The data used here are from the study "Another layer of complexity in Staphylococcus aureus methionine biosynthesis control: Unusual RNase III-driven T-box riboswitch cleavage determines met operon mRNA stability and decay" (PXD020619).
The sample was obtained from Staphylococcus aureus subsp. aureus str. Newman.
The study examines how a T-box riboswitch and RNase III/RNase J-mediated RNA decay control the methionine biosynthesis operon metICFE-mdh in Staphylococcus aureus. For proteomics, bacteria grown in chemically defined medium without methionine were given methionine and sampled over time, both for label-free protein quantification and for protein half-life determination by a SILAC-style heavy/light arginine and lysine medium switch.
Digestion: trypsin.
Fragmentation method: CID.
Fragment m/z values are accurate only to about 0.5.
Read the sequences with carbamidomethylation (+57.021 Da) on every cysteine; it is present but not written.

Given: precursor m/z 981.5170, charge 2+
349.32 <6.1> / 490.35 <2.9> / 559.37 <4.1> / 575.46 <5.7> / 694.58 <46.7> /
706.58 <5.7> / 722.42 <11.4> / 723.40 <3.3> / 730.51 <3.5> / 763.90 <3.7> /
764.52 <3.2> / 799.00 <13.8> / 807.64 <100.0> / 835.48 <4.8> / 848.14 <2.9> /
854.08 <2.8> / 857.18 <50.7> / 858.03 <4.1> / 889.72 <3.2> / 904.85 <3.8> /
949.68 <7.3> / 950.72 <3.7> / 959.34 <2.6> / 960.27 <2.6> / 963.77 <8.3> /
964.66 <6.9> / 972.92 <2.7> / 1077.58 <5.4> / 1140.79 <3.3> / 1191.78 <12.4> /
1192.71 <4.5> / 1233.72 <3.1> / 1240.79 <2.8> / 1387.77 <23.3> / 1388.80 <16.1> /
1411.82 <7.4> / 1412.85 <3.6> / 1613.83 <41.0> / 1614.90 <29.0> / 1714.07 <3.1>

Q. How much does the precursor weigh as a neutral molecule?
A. The value is 1961.019 Da, the product of (m/z − 1.00728) and 2.

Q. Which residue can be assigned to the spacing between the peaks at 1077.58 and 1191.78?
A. The gap equals 114.20 and corresponds to asparagine (N), which has a residue mass of 114.04.

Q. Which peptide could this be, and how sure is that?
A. {"LK(+8)VPEPVNQNIYEMNR(+10)": 0.99}

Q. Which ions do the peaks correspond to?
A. {"559.37": "y4", "722.42": "y5", "835.48": "y6", "949.68": "y7", "1077.58": "y8", "1191.78": "y9", "1387.77": "y11", "694.58": "y11^2+", "1613.83": "y13", "807.64": "y13^2+", "857.18": "y14^2+", "349.32": "b3", "575.46": "b5", "1240.79": "b11", "889.72": "b15^2+", "848.14": "y14-H2O^2+", "723.40": "y5 isotope", "950.72": "y7 isotope", "1192.71": "y9 isotope", "1388.80": "y11 isotope", "1614.90": "y13 isotope"}

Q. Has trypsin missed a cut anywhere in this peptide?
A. Count: 0.